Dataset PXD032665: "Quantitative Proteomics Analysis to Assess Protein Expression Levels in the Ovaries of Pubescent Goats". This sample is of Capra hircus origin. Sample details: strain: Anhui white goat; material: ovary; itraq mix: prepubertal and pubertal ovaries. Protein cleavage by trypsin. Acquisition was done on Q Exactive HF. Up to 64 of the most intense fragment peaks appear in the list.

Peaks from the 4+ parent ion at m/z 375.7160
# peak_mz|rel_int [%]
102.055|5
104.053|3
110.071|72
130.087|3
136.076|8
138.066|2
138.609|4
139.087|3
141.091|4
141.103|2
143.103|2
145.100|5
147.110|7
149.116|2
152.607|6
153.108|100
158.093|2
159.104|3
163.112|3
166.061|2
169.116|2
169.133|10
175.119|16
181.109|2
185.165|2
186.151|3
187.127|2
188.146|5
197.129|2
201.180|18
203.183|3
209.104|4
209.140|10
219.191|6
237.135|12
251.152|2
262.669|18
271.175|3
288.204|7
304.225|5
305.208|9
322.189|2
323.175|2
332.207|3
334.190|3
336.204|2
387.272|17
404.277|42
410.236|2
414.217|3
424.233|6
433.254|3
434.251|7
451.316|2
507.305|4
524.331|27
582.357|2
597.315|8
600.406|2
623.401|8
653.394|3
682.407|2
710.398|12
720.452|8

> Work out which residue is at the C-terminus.
That is lysine (K).

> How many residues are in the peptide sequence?
7 amino acid residues.

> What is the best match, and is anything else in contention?
* [iTRAQ8plex]-EYLHAMK[iTRAQ8plex] (0.99)

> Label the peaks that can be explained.
- 110.07: imm H
- 710.40: b3+
- 597.32: b2+
- 136.08: imm Y
- 434.25: b1+
- 424.23: b4++
- 102.06: imm E
- 653.39: y3+
- 104.05: imm M
- 451.32: y1+
- 582.36: y2+
- 682.41: a3+

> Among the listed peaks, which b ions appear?
b1, b2, b3 and b4.